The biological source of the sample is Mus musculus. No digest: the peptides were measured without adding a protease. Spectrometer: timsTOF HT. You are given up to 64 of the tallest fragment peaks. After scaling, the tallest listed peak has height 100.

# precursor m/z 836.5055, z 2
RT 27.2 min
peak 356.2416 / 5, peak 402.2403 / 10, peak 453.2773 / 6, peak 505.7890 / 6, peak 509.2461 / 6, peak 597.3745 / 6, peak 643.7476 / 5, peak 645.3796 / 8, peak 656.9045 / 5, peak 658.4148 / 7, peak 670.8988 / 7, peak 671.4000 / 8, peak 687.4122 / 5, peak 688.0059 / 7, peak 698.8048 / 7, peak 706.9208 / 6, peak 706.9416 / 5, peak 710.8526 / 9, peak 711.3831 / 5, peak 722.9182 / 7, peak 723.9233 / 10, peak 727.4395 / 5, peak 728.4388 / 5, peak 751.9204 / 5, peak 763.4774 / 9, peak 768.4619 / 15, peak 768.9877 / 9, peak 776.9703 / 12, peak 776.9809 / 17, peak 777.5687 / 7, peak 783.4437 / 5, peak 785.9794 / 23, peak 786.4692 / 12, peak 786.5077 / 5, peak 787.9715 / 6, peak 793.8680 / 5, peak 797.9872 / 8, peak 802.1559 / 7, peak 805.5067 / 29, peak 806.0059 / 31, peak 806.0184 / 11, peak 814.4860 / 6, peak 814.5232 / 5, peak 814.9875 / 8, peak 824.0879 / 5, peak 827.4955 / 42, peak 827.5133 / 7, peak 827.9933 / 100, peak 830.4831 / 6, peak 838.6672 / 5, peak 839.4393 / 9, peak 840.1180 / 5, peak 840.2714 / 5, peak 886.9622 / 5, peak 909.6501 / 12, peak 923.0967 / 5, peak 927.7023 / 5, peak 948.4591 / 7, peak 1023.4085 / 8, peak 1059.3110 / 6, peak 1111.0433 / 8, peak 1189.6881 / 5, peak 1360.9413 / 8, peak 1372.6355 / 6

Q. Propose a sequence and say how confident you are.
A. VKVGVNGFGRIGRLVT, 0.99

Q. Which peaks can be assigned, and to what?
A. 597.3745 = b6 | 658.4148 = y6 | 670.8988 = b13^2 | 671.4000 = b13^2 M+1 | 722.9182 = y14^2 | 727.4395 = b14^2 | 768.4619 = b15-NH3^2 | 776.9703 = b15^2 | 783.4437 = b8-H2O | 814.5232 = y7 | 827.4955 = p-H2O^2 | 827.9933 = p-NH3^2 | 1189.6881 = y11